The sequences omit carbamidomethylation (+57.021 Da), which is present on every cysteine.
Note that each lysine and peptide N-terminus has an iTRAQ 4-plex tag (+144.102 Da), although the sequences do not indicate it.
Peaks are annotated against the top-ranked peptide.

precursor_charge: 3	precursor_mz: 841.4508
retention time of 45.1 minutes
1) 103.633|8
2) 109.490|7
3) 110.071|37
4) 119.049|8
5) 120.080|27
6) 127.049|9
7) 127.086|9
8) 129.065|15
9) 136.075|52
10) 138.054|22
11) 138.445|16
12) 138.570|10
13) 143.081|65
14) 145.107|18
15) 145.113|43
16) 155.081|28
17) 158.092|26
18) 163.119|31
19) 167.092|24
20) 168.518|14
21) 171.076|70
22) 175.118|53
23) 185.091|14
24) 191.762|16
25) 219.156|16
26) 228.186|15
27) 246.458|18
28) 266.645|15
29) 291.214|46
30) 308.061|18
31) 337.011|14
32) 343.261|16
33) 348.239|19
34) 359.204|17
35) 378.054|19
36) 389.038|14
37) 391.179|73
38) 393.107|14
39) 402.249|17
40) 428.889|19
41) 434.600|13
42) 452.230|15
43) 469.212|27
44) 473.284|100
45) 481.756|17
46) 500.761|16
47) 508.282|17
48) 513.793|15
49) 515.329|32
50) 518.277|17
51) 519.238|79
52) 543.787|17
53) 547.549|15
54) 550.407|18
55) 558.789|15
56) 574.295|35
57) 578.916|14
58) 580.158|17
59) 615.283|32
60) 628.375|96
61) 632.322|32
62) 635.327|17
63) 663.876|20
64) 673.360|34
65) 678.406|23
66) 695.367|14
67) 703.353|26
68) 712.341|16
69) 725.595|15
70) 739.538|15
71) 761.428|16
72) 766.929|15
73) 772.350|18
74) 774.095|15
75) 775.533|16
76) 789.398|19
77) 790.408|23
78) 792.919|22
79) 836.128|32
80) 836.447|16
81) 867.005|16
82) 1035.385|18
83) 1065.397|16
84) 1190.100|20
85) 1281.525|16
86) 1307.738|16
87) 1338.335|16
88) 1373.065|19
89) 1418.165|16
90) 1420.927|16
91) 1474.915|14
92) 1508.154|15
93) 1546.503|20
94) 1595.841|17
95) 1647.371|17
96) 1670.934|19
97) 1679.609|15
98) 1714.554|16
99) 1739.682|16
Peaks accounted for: 175.118 y1, 359.204 y3, 574.295 y6, 673.360 y7, 473.284 y8^2+, 391.179 b2, 519.238 b3, 632.322 b4, 789.398 b11^2+, 158.092 y1-NH3, 615.283 b4-NH3
Best candidate: MDQITAQKEEDKVGGTPSR
Estimated probability: 90%
Other candidates: none
Elemental formula: C97[13C]9H180N29[15N]3O36S; Calculated mass: 2521.3172 Da; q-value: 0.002; Source protein: Synaptopodin-2 (SYNPO2, Q9UMS6); Protein positions: 502-520; Neutral mass: 2521.331 Da

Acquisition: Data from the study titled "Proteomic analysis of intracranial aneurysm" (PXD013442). Sampled organism(s): Homo sapiens. Experimental condition: material: brain vessel tissue; groups in itraq mix: control and three intracranial aneurysm subgroups (pooled). Protease: trypsin. Fragmentation by HCD; spectra measured on LTQ Orbitrap.